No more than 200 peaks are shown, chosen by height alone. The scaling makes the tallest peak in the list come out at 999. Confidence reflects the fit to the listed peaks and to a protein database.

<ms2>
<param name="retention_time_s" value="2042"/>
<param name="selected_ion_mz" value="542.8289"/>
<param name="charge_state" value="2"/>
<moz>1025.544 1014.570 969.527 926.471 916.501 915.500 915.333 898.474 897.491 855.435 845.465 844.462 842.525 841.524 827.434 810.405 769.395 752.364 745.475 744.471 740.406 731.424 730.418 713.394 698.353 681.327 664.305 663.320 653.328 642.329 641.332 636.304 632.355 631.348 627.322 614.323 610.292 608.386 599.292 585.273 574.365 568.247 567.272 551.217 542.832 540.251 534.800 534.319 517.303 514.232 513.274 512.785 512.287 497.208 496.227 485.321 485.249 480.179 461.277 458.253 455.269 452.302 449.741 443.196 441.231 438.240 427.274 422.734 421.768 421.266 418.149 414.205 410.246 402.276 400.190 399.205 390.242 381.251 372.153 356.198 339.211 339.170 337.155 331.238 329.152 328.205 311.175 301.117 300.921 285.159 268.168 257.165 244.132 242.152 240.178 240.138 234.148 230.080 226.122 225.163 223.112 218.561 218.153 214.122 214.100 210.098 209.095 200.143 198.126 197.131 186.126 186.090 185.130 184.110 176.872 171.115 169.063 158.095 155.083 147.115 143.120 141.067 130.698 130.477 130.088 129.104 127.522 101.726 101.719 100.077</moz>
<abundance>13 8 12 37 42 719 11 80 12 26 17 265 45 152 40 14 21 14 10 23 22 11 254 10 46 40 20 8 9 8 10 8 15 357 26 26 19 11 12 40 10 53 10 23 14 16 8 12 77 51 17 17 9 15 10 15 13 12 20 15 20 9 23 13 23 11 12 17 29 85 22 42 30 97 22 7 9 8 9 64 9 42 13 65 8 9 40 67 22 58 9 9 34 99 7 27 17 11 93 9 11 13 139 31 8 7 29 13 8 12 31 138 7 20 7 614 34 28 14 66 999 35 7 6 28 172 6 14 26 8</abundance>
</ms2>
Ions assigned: 129.104 is y1-18, 130.088 is y1-17, 147.115 is y1, 226.122 is b2-18, 234.148 is y2, 244.132 is b2, 339.211 is b7-18(2+), 390.242 is y4, 421.266 is y9(2+), 421.768 is y9(2+)+i, 461.277 is y5, 534.319 is prec-17(2+), 542.832 is prec(2+), 574.365 is y6, 744.471 is y8, 745.475 is y8+i, 841.524 is y9, 842.525 is y9+i
Possible sequences:
- DKPGIIAGVSK	0.90
Formula: C48H85N13O15; Calculated monoisotopic mass: 1083.6288 Da; Precursor error: +13.3 ppm; Matched intensity: 12%; Backbone bonds with an ion: 7 of 10; Precursor neutral mass: 1083.643 Da; Residues whose order the peaks leave open: D1-K2, G4-I5, G8-V9
Likely also present: AVANVNDAIAK, charge 2, m/z 543.31; its peaks: 171.115 is b2, 218.153 is y2, 242.152 is b3, 331.238 is y3, 356.198 is b4, 402.276 is y4, 455.269 is b5, 517.303 is y5, 631.348 is y6, 730.418 is y7, 844.462 is y8, 915.500 is y9, 1014.570 is y10

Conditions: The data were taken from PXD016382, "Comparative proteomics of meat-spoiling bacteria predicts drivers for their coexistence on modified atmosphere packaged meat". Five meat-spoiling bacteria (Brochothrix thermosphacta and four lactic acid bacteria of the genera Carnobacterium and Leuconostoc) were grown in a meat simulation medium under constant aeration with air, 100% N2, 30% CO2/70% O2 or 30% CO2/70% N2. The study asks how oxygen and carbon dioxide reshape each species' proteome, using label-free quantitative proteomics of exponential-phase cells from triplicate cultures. Sample details: material: bacterial cells; medium: meat simulation medium; time: exponential growth phase. For digestion, trypsin was used. Peptides were fragmented with HCD and the spectra were recorded on Q Exactive HF-X.